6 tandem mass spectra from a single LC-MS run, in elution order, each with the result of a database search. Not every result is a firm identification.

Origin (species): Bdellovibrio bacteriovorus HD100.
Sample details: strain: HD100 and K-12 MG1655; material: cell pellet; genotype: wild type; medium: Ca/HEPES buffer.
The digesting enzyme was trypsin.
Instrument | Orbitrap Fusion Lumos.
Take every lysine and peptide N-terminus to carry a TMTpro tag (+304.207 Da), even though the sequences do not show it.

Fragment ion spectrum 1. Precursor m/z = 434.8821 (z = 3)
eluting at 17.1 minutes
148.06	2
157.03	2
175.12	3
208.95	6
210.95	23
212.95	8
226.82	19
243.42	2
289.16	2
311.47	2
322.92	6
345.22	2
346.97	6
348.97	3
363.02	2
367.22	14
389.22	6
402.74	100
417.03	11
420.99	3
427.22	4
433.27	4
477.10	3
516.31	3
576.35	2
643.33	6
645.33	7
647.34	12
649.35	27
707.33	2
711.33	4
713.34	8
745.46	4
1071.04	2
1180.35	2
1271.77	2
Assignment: unknown

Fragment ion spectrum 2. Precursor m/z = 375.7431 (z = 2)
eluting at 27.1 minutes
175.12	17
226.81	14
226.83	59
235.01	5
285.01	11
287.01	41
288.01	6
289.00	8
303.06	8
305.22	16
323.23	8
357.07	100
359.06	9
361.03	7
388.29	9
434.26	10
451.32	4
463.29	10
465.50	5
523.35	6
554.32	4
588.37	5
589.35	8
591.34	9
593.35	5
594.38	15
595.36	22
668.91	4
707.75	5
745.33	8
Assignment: unidentified

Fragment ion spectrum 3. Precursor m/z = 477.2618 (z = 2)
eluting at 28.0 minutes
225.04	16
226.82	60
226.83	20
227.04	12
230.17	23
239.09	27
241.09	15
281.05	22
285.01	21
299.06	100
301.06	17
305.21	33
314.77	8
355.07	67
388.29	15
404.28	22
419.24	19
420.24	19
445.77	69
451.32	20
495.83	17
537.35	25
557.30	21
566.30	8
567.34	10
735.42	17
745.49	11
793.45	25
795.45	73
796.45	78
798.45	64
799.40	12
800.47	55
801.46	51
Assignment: no confident match

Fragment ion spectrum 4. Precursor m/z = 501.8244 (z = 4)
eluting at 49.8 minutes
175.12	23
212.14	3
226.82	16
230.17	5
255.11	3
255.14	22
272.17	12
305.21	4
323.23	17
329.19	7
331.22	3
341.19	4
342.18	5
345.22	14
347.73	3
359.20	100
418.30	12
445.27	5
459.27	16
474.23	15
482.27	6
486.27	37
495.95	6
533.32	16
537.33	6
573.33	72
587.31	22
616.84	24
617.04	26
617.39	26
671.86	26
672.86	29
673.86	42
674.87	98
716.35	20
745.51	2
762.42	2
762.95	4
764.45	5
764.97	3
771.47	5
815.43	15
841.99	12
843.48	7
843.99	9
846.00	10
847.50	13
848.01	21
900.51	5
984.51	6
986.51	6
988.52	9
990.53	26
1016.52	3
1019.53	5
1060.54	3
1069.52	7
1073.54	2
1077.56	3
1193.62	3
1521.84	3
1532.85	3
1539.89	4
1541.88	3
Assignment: no confident match
Part of the spectrum fits: IDRVEIDSPR/3 at m/z 501.95, with y1 175.12, y2 272.17, y3 359.20, y4 474.23, b2 533.32, y5 587.31, y6 716.35, y7 815.43

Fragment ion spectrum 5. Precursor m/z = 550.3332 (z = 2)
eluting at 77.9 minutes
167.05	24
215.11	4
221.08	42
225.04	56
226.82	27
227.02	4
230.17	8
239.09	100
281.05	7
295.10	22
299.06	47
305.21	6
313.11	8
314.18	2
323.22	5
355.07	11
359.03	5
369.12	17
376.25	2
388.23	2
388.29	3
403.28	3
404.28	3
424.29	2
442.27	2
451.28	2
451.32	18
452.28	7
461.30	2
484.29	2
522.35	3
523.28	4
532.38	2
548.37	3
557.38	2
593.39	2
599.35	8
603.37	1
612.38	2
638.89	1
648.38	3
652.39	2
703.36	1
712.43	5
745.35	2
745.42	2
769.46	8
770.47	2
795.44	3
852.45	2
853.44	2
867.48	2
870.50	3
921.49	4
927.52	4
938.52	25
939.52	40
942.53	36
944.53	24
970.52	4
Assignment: FFLGVGR
Assignment confidence: 50%
Not ruled out: nothing close
Annotated peaks:
y4: 388.23
y6: 648.38
b1: 452.28
b2: 599.35
b3: 712.43
b4: 769.46
y2-17: 215.11
y3-17: 314.18
y5-17: 484.29
a1: 424.29
tag ion: 305.21

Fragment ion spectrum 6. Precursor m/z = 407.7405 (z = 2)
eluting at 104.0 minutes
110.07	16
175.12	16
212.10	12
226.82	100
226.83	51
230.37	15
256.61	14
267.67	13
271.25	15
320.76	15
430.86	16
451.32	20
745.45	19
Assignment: no peptide assigned